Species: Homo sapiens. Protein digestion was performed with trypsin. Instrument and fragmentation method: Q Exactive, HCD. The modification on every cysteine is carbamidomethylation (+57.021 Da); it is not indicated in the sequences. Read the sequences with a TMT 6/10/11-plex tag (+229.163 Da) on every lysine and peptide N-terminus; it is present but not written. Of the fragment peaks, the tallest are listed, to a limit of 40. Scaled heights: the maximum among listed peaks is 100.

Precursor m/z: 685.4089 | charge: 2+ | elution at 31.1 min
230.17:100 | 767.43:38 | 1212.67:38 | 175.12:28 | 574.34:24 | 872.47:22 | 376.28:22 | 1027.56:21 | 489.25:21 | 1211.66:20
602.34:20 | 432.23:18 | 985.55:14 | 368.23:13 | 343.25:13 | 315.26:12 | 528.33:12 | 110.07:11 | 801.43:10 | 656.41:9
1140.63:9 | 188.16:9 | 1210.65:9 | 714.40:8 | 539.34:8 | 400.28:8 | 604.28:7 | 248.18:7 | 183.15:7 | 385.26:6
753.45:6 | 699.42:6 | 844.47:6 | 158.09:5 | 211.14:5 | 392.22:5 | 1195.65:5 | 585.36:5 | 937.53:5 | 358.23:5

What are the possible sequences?
IGGQESALPLR
Conf.: almost certain

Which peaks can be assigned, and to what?
230.17 → cleaved tag
175.12 → y1
872.47 → b7
1027.56 → y10
985.55 → b8
368.23 → y3-NH3
343.25 → b1
315.26 → a1
801.43 → b6
656.41 → y6
714.40 → b5
400.28 → b2
385.26 → y3
158.09 → y1-NH3
585.36 → b4

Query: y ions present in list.
y1, y3, y6 and y10.

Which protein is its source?
2-oxoglutarate dehydrogenase complex component E1 (OGDH, Q02218), residues 194 to 204.

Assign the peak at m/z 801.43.
The annotation at m/z 801.43 is b6, which stands for the first 6 residues (IGGQES), charge 1+.